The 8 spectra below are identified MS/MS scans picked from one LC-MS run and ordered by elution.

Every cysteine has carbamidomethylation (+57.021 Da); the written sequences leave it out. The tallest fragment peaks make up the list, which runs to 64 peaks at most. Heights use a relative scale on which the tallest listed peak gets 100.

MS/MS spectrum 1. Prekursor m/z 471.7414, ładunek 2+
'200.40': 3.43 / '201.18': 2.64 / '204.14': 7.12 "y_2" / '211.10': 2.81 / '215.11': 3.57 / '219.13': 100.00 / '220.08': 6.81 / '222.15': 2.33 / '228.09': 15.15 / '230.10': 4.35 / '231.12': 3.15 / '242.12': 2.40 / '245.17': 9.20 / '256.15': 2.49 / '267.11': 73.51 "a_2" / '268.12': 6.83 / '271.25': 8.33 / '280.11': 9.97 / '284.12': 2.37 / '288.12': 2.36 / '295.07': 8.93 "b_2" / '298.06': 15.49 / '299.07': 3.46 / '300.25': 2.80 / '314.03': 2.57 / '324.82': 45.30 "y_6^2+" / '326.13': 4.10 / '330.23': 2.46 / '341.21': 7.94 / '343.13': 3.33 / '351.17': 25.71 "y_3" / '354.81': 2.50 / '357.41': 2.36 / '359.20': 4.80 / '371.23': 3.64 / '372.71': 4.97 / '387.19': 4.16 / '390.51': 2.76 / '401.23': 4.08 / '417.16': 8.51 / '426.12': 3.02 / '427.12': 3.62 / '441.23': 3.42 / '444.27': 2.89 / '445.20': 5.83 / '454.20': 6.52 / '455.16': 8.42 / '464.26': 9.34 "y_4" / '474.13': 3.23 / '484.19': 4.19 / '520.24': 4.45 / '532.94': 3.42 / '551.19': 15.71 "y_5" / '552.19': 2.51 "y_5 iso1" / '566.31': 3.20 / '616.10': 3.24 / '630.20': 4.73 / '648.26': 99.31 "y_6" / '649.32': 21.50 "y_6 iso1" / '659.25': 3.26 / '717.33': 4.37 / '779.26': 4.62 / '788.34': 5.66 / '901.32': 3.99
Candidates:
1. YMPSIFGK	confident, 99%
Error: +0.2 ppm
Order not shown by the fragments: Y1-M2, G7-K8

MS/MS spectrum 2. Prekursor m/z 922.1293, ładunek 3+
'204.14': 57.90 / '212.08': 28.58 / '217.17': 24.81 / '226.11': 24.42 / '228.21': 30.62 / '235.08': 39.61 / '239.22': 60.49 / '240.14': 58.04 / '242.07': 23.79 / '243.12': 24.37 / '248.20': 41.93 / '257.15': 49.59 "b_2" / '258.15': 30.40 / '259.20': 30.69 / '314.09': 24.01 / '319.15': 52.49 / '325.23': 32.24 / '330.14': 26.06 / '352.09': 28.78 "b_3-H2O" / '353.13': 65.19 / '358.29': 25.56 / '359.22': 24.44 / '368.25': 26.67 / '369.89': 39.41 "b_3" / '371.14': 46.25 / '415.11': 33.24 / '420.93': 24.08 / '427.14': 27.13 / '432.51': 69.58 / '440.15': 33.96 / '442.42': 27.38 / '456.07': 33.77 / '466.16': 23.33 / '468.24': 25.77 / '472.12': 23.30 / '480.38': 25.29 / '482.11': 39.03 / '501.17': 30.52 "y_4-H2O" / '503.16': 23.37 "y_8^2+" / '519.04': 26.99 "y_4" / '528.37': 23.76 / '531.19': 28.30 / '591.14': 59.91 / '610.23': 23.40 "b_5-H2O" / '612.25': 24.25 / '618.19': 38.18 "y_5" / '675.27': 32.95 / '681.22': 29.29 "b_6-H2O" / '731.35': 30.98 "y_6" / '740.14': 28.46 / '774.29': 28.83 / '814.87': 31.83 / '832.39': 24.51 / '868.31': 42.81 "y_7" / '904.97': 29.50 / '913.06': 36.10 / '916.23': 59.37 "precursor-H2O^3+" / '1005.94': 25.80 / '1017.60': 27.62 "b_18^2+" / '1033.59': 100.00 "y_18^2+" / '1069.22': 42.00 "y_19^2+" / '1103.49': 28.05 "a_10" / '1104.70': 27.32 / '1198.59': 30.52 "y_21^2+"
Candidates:
1. QQIEEAPTFSITGEEVHHIVNVMR	probable, 90%
Error: +0.4 ppm
Order not shown by the fragments: P7-V16, N21-R24

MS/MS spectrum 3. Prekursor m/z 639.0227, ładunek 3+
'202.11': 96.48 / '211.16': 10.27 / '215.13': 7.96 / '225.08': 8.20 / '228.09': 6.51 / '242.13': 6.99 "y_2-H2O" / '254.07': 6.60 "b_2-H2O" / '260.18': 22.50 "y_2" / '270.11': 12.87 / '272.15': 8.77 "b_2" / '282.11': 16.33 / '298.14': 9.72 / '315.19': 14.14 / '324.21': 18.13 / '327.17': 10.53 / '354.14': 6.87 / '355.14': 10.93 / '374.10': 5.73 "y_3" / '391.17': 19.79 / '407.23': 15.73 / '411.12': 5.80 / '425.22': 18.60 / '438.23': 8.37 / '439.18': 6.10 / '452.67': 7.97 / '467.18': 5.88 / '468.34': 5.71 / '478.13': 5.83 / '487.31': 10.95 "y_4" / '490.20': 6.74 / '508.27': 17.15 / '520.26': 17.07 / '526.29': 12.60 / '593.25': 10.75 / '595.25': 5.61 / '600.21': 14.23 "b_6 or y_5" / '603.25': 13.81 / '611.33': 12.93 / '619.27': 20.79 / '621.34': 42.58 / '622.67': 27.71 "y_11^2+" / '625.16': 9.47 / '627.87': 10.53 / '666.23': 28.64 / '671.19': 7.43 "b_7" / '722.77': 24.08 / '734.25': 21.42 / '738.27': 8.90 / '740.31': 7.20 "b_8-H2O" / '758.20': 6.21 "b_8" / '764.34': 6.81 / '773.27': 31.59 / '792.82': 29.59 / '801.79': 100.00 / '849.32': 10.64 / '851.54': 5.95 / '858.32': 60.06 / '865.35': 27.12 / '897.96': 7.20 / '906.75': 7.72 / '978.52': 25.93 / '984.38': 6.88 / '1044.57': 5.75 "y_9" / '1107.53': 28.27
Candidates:
1. RDGSALASLDETVILNLK	probable, 90%
Error: +2.1 ppm
Order not shown by the fragments: R1-D2, G3-A7, D10-I14, L17-K18

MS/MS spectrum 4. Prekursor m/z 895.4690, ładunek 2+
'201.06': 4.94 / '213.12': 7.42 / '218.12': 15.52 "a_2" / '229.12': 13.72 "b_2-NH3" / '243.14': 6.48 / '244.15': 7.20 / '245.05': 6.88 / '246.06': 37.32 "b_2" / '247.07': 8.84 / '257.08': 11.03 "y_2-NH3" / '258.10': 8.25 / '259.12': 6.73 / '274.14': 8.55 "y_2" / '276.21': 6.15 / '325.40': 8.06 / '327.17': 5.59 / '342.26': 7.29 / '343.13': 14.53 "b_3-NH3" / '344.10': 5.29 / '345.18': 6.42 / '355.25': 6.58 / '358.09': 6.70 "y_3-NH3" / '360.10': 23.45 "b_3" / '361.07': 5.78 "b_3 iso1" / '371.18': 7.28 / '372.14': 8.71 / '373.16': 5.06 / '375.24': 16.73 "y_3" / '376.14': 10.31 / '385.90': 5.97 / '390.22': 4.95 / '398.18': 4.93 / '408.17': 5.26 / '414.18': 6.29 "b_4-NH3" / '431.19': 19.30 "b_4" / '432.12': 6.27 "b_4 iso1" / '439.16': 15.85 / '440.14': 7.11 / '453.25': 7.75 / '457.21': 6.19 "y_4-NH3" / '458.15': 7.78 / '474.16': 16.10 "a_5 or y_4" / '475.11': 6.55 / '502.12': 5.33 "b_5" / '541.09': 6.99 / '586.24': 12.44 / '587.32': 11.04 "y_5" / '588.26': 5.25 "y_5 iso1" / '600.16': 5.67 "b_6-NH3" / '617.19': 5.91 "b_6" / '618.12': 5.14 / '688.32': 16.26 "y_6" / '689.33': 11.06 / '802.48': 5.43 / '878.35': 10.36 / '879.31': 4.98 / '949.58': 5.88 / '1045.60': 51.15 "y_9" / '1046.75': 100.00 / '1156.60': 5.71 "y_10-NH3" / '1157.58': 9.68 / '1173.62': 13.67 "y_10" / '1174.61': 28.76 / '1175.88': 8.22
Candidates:
1. NMNAADQPFLTIVTVR	confident, 99%
Error: +2.3 ppm
Order not shown by the fragments: N1-M2, P8-L10, I12-V13, V15-R16

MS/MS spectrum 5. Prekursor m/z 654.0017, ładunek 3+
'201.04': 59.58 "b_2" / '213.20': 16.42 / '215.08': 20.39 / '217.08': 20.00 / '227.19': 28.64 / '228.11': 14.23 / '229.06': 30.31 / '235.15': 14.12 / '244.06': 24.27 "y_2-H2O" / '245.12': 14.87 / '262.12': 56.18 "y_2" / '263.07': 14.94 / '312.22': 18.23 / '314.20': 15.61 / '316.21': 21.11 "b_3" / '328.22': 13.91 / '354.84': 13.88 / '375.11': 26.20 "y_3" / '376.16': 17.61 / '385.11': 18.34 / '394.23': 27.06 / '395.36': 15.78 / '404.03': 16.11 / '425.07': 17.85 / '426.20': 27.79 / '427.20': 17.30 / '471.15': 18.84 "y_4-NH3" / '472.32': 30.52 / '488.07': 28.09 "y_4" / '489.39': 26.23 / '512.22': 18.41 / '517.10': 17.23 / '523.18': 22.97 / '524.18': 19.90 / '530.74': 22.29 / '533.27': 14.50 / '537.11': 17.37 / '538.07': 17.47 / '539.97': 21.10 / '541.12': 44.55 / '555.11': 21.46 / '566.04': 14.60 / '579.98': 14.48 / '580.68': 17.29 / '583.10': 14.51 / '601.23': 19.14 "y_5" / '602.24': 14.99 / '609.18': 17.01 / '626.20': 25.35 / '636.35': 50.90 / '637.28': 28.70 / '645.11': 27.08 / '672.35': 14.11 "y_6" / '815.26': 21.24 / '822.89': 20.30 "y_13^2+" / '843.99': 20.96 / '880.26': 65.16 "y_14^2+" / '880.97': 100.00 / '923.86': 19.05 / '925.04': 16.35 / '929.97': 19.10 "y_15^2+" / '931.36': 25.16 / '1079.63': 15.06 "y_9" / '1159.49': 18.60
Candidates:
1. TVDMDRYPFYALLIDK	confident, 99%
Error: +1.1 ppm
Order not shown by the fragments: M4-Y7, P8-Y10, D15-K16

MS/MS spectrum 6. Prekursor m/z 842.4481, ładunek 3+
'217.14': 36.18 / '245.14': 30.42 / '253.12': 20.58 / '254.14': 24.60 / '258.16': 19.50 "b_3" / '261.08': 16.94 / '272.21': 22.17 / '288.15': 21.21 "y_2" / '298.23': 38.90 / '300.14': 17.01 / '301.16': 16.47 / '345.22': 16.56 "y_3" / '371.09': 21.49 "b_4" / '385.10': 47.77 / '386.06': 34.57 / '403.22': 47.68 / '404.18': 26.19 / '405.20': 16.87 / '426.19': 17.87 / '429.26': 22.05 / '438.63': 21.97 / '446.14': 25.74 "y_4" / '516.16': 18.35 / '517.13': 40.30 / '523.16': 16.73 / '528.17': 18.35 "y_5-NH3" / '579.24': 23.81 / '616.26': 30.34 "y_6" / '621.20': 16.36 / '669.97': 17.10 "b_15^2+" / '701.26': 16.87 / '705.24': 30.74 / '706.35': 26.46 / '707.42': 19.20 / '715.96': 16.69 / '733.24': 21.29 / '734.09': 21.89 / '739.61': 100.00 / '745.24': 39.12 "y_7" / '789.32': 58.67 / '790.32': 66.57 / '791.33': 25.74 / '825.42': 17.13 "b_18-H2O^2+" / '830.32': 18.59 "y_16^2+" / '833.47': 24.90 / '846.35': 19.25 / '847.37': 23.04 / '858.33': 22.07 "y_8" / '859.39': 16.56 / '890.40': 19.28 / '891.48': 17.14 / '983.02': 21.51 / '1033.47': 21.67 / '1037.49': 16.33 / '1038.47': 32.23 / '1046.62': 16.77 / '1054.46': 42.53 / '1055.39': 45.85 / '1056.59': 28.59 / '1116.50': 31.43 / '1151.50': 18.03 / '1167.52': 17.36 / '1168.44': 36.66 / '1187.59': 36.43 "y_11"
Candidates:
1. AGEIVGIAGVDGNGQSELIEAVTGLR	probable, 90%
Error: +3.6 ppm
Order not shown by the fragments: A1-E3, V5-V10, D11-Q15, S16-L18, A21-V22, L25-R26

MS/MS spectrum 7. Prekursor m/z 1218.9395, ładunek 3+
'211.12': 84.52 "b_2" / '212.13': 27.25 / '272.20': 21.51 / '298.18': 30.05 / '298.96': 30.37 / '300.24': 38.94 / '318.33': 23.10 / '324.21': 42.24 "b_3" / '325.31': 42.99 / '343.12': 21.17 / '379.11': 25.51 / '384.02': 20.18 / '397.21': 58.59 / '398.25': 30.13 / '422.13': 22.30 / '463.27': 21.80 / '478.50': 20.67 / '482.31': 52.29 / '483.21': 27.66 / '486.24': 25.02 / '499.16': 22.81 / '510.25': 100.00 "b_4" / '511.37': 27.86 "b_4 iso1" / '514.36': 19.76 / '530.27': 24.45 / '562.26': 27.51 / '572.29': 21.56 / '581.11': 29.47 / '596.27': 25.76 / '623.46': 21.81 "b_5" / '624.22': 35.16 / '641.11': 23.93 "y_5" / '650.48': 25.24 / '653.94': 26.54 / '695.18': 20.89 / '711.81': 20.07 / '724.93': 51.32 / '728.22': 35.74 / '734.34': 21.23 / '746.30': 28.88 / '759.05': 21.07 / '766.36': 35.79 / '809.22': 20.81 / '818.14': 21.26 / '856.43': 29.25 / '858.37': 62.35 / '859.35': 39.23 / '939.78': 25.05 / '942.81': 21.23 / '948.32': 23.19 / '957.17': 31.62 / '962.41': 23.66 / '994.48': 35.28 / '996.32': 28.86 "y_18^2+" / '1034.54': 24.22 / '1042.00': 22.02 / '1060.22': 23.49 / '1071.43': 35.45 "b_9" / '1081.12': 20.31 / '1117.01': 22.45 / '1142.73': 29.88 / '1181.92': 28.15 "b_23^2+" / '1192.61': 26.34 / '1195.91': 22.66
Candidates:
1. LPIWIADYVLASYGTGAVM(ox)AVPGHDERDFEFAK	probable, 90%
Error: +2.8 ppm
Order not shown by the fragments: L1-P2, A6-V9, L10-T15, G16-G23, H24-D28, F29-K33

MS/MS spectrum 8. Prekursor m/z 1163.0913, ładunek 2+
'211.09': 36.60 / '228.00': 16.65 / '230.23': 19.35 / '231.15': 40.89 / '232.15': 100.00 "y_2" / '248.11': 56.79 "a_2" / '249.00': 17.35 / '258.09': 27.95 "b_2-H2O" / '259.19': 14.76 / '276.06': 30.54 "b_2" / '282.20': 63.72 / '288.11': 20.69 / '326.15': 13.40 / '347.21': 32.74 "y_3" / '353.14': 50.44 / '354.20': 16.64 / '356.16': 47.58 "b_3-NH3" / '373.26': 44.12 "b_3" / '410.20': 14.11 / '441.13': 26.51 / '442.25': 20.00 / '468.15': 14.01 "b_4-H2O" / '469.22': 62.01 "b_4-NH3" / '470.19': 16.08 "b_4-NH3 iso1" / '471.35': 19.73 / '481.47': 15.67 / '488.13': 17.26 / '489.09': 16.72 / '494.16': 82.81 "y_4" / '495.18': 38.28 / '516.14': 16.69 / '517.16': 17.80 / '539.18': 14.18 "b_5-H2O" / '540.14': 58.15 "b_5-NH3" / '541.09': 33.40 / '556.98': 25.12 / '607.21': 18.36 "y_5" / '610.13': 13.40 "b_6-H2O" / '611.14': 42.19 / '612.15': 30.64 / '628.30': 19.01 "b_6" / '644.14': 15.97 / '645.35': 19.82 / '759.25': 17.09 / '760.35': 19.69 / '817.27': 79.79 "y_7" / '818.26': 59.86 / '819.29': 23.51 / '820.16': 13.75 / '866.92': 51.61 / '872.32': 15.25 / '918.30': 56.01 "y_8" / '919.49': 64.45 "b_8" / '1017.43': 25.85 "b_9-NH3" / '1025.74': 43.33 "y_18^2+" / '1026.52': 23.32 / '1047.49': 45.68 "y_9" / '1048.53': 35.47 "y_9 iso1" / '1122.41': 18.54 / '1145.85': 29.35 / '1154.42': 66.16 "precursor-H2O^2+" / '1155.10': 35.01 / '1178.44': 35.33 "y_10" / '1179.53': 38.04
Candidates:
1. QFPLAAYQDLMETPLIFDGR	probable, 90%
Error: +7.3 ppm
Order not shown by the fragments: Q1-F2, L4-A6, Y7-Q8, D9-L10, P14-L15, G19-R20

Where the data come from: Organism of origin: Bacillus subtilis subsp. subtilis NCIB 3610 = ATCC 6051 = DSM 10. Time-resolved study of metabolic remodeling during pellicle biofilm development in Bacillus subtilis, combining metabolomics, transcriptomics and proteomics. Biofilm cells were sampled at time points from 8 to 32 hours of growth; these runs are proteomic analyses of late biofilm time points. Sample conditions: strain: NCIB 3610; material: pellicle biofilm cells; time: 28 h. The proteins underwent trypsin digestion. Ions fragmented via HCD. Fragment tolerance: 0.5 m/z.